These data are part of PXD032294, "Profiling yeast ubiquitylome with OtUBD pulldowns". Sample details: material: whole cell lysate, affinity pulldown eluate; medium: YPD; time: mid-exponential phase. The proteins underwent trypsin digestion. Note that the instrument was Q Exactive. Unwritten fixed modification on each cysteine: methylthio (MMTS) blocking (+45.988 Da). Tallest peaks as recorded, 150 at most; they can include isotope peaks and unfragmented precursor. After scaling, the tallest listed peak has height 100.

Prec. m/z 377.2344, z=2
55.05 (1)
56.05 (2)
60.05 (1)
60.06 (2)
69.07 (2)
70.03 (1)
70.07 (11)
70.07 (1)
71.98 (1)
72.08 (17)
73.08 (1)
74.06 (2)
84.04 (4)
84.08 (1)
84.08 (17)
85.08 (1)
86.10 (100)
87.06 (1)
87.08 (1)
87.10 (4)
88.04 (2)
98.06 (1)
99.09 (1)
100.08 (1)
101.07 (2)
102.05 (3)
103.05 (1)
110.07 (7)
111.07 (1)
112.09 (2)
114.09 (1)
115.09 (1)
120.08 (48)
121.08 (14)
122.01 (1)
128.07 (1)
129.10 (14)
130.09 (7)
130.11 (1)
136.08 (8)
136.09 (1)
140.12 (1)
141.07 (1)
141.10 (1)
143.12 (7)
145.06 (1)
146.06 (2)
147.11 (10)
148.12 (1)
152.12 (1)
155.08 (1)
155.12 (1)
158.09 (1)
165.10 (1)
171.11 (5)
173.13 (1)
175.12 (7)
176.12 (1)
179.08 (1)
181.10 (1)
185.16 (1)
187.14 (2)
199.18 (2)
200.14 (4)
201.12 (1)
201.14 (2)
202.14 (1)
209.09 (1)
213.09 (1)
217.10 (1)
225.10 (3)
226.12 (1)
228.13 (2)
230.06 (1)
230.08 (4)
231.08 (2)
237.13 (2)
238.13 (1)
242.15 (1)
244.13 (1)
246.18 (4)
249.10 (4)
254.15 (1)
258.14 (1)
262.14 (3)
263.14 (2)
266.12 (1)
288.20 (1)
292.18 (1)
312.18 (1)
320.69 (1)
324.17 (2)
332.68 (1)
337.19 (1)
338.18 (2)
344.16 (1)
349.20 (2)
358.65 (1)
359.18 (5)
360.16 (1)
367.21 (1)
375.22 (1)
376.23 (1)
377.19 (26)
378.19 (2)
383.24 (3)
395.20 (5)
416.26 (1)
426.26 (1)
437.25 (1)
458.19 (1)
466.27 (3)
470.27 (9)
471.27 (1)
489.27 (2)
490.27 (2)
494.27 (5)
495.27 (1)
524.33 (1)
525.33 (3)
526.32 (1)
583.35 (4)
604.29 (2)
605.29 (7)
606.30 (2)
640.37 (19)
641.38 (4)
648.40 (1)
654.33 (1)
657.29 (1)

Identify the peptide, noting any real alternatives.
LGISHVK, probability 99%

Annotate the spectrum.
60.05 immonium S
72.08 immonium V
73.08 immonium V isotope
84.08 immonium K-NH3
85.08 immonium K-NH3 isotope
86.10 immonium L/I
87.10 immonium L/I isotope
110.07 immonium H
111.07 immonium H isotope
129.10 y1-H2O
130.09 y1-NH3
130.11 y1-H2O isotope
143.12 a2
147.11 y1
148.12 y1 isotope
171.11 b2
173.13 internal-IS-CO
201.12 internal-IS
225.10 internal-SH
237.13 internal-HV
246.18 y2
258.14 internal-GIS
292.18 y5^2+
312.18 y6-NH3^2+
320.69 y6^2+
324.17 internal-SHV
338.18 internal-ISH
383.24 y3
395.20 internal-GISH
437.25 internal-ISHV
470.27 y4
471.27 y4 isotope
490.27 b5-H2O
583.35 y5
640.37 y6
641.38 y6 isotope

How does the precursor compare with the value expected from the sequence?
The calculated m/z is 377.2345, so the error is -0.3 ppm.

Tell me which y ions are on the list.
y1, y2, y3, y4, y5 and y6.

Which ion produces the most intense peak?
Ion: immonium L/I. m/z: 86.10. Corresponds to the immonium ion of leucine or isoleucine.

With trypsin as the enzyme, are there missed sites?
There are none.